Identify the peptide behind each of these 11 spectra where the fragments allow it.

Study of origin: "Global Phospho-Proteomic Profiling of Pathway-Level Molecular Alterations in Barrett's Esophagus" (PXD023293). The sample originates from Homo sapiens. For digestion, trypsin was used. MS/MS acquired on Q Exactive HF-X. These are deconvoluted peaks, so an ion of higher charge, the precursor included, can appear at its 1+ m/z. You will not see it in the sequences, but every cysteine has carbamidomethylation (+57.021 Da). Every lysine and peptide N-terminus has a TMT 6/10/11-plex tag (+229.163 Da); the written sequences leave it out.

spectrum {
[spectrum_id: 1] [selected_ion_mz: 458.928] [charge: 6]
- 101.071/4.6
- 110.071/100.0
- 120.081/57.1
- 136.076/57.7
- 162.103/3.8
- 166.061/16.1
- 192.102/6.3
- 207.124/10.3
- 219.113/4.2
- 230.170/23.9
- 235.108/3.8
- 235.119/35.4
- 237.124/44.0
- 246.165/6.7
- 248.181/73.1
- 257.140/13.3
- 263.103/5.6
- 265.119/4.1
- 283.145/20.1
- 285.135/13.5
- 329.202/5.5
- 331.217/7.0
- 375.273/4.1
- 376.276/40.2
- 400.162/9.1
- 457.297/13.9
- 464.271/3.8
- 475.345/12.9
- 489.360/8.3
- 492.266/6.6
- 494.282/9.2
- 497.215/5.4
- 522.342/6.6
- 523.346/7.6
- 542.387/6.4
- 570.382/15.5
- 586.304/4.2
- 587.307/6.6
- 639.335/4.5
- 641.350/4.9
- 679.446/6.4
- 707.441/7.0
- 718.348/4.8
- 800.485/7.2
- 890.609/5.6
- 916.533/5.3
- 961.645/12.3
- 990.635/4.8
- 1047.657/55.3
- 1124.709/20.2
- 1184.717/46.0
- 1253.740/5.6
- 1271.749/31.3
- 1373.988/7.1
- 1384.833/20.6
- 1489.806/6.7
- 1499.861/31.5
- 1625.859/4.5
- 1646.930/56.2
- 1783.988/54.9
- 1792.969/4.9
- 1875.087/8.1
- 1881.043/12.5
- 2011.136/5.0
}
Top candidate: no peptide assigned
Observed mass: 2747.524 Da

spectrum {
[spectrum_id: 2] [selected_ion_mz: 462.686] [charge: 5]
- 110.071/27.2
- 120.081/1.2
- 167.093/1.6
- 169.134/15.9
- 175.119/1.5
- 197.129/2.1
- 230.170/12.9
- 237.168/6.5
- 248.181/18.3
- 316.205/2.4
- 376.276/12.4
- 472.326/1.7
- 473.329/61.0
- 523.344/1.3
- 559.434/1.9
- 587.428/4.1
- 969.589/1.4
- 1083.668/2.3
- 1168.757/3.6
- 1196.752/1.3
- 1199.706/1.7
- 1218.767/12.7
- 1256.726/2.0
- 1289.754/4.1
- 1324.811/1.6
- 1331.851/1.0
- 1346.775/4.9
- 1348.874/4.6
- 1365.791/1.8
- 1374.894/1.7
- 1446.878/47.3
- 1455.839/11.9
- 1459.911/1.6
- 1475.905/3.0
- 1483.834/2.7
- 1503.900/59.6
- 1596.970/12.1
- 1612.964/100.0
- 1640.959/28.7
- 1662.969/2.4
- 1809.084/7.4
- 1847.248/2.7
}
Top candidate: not identified
Observed mass: 2308.394 Da

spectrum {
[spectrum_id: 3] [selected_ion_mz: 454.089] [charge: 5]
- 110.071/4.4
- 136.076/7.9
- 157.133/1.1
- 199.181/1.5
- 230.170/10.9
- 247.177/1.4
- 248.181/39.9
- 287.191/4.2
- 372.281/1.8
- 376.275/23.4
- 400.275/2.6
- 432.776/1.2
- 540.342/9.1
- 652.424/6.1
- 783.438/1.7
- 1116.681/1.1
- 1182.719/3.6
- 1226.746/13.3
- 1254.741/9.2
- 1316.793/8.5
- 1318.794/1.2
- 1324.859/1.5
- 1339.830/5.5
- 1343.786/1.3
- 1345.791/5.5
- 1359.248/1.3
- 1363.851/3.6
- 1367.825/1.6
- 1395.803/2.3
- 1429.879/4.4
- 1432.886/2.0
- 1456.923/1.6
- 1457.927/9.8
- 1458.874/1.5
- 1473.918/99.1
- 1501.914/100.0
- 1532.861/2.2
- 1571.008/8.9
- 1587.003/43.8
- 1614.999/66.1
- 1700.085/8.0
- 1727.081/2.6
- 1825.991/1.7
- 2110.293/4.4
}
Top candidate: none found
Observed mass: 2265.409 Da

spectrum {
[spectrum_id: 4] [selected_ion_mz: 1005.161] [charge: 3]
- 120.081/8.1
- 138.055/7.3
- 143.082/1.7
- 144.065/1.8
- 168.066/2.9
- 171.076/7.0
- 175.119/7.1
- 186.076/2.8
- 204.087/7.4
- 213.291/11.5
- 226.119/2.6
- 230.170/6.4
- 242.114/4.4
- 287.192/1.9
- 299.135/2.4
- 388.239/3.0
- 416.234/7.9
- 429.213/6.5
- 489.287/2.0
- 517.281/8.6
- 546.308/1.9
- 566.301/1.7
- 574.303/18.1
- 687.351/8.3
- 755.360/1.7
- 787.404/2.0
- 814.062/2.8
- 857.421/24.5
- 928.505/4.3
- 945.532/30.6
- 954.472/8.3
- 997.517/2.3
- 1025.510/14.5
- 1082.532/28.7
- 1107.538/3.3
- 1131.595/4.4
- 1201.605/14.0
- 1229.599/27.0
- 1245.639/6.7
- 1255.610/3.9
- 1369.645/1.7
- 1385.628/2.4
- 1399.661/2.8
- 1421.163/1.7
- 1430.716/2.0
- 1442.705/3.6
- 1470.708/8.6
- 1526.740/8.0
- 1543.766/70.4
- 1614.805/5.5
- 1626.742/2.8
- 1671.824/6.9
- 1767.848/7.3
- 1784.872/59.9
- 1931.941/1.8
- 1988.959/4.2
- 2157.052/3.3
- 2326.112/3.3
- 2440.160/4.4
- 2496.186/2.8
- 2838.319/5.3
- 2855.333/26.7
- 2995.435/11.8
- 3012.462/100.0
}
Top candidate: no peptide assigned
Observed mass: 3012.461 Da

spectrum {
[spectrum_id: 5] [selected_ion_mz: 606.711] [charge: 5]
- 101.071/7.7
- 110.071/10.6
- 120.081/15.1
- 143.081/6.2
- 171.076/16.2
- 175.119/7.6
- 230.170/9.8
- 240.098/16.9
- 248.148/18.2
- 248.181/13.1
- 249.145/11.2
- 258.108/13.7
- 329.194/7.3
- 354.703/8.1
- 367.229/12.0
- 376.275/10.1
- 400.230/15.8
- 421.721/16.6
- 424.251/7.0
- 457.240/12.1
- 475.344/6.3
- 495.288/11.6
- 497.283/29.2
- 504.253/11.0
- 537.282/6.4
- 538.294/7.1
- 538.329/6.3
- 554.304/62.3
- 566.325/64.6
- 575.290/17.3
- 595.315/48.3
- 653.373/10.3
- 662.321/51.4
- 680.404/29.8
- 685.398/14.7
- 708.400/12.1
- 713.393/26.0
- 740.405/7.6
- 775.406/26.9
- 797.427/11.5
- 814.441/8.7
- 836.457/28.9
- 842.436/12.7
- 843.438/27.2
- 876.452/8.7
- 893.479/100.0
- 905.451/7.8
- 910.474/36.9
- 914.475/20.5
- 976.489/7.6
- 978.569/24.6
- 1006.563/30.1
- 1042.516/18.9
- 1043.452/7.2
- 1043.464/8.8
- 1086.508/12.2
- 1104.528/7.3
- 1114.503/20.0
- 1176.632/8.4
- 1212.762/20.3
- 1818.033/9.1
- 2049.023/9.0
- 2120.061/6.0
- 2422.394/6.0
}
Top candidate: unassigned
Observed mass: 3028.519 Da

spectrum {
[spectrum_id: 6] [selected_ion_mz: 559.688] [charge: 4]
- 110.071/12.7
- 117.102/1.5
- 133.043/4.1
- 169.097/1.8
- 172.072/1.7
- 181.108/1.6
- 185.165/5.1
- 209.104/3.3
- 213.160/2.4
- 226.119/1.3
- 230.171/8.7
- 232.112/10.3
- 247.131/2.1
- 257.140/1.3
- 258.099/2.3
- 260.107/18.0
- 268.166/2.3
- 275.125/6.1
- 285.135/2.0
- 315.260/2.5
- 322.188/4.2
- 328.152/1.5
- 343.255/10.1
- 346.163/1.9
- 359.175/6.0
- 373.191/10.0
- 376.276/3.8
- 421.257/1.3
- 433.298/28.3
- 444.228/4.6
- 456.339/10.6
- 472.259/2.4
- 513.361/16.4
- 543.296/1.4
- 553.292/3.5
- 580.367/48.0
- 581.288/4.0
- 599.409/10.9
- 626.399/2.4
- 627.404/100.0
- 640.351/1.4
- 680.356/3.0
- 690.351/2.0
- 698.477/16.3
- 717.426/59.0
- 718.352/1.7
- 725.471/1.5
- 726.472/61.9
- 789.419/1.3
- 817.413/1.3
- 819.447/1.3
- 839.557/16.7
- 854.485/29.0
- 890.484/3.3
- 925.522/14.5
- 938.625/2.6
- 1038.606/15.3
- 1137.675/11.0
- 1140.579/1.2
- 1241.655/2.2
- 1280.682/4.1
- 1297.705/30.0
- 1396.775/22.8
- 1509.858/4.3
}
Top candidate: no peptide assigned
Observed mass: 2234.723 Da

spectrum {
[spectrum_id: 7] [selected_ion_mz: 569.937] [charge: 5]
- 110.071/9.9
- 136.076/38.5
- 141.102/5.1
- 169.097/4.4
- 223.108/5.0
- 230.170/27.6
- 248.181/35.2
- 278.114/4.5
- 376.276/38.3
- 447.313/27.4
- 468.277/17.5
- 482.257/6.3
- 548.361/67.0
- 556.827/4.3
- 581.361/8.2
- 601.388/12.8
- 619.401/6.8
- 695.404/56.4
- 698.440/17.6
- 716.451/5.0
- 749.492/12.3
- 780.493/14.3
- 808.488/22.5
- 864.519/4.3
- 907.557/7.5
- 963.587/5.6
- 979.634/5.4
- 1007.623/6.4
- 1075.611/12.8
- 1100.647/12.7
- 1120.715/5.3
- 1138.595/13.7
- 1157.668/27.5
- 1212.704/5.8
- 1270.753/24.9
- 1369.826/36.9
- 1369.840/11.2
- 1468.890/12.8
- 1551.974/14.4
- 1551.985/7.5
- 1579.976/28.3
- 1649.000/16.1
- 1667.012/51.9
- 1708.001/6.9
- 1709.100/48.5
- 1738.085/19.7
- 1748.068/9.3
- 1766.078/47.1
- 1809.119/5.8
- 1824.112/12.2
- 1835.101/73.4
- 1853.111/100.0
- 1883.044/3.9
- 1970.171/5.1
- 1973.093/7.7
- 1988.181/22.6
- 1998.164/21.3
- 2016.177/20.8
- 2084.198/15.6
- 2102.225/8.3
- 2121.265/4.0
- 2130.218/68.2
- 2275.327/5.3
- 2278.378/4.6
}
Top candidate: unknown
Observed mass: 2844.649 Da

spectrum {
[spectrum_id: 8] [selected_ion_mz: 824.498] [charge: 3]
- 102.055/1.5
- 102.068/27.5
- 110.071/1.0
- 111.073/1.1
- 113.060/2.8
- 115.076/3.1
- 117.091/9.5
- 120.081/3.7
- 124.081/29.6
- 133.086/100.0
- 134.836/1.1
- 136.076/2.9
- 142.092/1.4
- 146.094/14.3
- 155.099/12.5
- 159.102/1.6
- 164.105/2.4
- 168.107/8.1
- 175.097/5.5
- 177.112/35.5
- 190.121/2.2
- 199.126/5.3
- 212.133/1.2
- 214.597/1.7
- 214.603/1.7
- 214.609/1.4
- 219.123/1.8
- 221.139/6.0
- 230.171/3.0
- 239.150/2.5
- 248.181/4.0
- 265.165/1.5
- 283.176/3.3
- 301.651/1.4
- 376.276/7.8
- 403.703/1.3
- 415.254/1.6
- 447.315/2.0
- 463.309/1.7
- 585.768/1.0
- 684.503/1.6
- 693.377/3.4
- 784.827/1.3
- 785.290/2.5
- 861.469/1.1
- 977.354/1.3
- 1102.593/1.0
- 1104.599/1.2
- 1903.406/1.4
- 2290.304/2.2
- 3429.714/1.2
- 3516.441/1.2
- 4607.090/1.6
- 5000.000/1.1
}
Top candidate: no confident match
Observed mass: 2470.472 Da

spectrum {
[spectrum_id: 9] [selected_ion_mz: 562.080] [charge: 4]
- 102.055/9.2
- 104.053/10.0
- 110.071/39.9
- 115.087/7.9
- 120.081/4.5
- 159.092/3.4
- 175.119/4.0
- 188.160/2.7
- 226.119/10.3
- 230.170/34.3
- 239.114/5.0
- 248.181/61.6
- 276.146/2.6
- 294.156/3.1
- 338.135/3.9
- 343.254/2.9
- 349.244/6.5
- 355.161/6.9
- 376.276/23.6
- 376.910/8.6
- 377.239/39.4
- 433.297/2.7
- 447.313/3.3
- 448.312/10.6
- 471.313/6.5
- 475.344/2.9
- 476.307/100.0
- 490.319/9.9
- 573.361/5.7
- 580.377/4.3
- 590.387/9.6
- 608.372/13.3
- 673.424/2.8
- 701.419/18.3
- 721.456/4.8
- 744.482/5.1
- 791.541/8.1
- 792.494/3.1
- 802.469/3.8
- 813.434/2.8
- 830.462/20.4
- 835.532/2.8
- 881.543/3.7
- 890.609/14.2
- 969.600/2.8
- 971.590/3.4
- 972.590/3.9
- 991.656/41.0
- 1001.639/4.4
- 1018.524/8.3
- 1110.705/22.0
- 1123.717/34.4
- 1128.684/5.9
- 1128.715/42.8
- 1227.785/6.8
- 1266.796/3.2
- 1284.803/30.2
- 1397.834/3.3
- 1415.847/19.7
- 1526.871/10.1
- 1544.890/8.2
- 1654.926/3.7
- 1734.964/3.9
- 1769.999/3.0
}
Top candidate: no reliable match
Observed mass: 2244.291 Da

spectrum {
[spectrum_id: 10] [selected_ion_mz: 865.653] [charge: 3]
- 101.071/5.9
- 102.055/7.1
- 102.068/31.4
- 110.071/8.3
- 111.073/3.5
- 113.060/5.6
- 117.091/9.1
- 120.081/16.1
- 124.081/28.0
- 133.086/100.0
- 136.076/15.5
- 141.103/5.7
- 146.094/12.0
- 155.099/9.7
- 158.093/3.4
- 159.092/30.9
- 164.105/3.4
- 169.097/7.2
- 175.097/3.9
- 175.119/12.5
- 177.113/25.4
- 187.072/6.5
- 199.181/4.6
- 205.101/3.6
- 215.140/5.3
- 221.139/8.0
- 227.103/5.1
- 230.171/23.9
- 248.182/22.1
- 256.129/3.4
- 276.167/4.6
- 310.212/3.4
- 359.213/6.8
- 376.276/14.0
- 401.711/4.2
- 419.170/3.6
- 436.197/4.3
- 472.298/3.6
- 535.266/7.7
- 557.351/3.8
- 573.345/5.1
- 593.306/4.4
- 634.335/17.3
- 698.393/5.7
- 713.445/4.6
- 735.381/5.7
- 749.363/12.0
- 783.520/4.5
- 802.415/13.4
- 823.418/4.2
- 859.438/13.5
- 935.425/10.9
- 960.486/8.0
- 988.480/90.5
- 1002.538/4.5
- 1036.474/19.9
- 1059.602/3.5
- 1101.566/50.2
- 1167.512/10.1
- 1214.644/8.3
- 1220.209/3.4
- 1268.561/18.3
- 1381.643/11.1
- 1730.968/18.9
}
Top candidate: none found
Observed mass: 2593.937 Da

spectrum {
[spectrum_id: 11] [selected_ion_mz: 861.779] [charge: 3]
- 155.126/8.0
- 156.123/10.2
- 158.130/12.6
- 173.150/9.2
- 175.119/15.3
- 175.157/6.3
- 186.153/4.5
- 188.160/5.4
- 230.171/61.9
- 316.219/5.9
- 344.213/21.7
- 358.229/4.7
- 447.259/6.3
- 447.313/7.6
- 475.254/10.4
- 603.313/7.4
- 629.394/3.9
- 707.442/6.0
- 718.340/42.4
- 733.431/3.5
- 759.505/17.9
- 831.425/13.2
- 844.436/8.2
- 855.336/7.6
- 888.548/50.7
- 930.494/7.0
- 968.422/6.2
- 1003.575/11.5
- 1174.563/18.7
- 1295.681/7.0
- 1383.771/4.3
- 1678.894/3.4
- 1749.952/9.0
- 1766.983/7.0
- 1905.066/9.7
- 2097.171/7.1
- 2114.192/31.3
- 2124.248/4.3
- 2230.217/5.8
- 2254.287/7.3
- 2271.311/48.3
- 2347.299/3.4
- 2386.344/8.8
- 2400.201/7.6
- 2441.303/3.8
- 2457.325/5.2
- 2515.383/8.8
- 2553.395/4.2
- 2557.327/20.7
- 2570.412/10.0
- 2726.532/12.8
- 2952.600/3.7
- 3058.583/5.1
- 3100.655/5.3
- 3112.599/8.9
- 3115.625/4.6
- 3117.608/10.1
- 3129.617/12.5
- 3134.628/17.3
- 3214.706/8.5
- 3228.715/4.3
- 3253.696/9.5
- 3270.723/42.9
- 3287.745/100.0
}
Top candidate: unidentified
Observed mass: 2582.315 Da